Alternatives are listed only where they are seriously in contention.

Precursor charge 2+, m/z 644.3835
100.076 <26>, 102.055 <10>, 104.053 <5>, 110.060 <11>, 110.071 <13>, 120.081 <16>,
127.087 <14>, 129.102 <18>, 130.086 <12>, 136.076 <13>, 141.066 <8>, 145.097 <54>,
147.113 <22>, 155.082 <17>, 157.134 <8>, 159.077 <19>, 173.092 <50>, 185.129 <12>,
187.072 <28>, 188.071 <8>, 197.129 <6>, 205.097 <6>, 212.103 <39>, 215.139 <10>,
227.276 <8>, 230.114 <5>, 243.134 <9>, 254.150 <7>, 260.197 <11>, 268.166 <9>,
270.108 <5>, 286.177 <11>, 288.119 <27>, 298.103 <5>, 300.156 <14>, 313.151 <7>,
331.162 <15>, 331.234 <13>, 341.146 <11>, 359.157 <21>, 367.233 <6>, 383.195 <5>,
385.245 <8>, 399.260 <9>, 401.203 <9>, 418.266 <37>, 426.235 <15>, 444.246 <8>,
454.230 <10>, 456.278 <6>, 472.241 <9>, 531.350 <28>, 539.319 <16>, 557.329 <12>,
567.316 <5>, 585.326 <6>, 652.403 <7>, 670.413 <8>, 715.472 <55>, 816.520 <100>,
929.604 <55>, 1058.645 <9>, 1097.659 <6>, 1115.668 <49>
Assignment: ATGELTALLSAIK
Estimated confidence: firm
Calculated mass: 1286.7446 Da
Intensity explained: 79%
Precursor neutral mass: 1286.752 Da
Order taken from the database: A1-T2, A7-L8
Peak identities:
mz,ion
102.055,imm(E)
129.102,y1-H2O
130.086,y1-NH3
141.066,int TG-H2O
145.097,a2
147.113,y1
155.082,b2-H2O
157.134,int AL-CO
159.077,int TG
173.092,b2
185.129,int AL
187.072,int GE
197.129,int LT-H2O
212.103,b3-H2O
215.139,int LT
230.114,b3
243.134,int EL
260.197,y2
268.166,int LTA-H2O
270.108,int TGE-H2O
286.177,int LTA
288.119,int TGE
300.156,int GEL
331.162,a4
331.234,y3
341.146,b4-H2O
359.157,b4
385.245,int ALLS
399.260,int LTAL
401.203,int TGEL
418.266,y4
444.246,a5
454.230,b5-H2O
472.241,b5
531.350,y5
715.472,y7
816.520,y8
929.604,y9
1058.645,y10
1097.659,y11-H2O
1115.668,y11

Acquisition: Digestion: trypsin. Ions fragmented via HCD.